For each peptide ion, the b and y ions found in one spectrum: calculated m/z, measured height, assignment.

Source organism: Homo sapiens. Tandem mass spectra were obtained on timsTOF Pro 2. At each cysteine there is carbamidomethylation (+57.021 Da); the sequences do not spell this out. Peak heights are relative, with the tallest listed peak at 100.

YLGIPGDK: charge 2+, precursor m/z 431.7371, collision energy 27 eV
262.140		18 y2
277.155		28 b2
319.161		34 y3
334.176		44 b3
416.214		100 y4
529.298		36 y5
586.320		56 y6
601.334		18 b6
699.404		52 y7

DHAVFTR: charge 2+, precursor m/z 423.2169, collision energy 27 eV
253.093		32 b2
324.130		27 b3
423.199		47 b4
423.235		16 y3
522.303		80 y4
570.267		19 b5
593.341		100 y5
730.399		15 y6

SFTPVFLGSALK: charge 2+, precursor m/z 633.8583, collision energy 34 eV
336.155		47 b3
418.266		93 y4
475.287		73 y5
588.372		53 y6
735.440		100 y7
931.561		97 y9
1032.609		74 y10

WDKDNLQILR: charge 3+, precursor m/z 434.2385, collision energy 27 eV
288.203		83 y2
401.287		100 y3
500.301		57 y8++
529.346		43 y4
557.814		70 y9++
642.430		27 y5
659.278		73 b5
756.473		60 y6
871.500		40 y7

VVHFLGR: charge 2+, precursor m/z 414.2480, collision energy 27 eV
336.203		42 b3
345.224		91 y3
492.293		45 y4
629.352		100 y5
728.420		60 y6